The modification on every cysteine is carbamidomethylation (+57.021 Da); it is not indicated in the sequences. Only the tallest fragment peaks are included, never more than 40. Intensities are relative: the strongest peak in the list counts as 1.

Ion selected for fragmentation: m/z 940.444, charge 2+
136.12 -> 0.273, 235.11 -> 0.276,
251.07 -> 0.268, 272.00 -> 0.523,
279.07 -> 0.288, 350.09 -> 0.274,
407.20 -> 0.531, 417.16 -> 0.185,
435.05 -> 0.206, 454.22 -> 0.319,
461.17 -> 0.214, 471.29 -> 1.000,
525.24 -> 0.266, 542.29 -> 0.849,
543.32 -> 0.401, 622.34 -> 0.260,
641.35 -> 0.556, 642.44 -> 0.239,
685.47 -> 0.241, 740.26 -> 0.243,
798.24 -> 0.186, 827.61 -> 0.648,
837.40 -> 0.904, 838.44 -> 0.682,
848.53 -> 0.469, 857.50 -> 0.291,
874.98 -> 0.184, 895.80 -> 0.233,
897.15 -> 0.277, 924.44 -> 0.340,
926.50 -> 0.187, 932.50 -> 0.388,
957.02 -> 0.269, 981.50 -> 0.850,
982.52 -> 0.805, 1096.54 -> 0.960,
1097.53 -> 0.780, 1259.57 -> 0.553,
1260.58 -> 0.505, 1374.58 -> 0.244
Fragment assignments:
imm(Y): 136.12
b3: 272.00
b4-H2O: 417.16
b4: 435.05
y5: 471.29
y6-NH3: 525.24
y6: 542.29
y6 M+1: 543.32
y7: 641.35
y7 M+1: 642.44
y8: 740.26
y9: 837.40
y10: 924.44
y11: 981.50
y12: 1096.54
y12 M+1: 1097.53
y13: 1259.57
y13 M+1: 1260.58
y14: 1374.58
Candidate: GVDYADYN[Deamidated]GSPVVAPAAGR
Certainty: 90%
Theoretical neutral mass: 1878.8748 Da
Intensity explained: 58%
Bond coverage: 12 of 18
Source protein: Peptidase M23B (Tery_1170, Q116P3)
Organism: Trichodesmium erythraeum
Residues whose order the peaks leave open: G1-D3, P15-R19

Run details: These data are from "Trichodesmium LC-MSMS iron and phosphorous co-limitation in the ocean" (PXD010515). Taxonomy: Trichodesmium erythraeum IMS101. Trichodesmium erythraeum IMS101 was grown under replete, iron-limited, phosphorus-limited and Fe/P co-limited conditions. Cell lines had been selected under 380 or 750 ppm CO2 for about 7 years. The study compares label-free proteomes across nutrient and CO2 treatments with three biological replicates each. Conditions of this sample: strain: IMS101. Digestion protease: trypsin. Mass spectrometer used: Orbitrap Fusion. Fragment masses are of low resolution, good to about 0.5 m/z.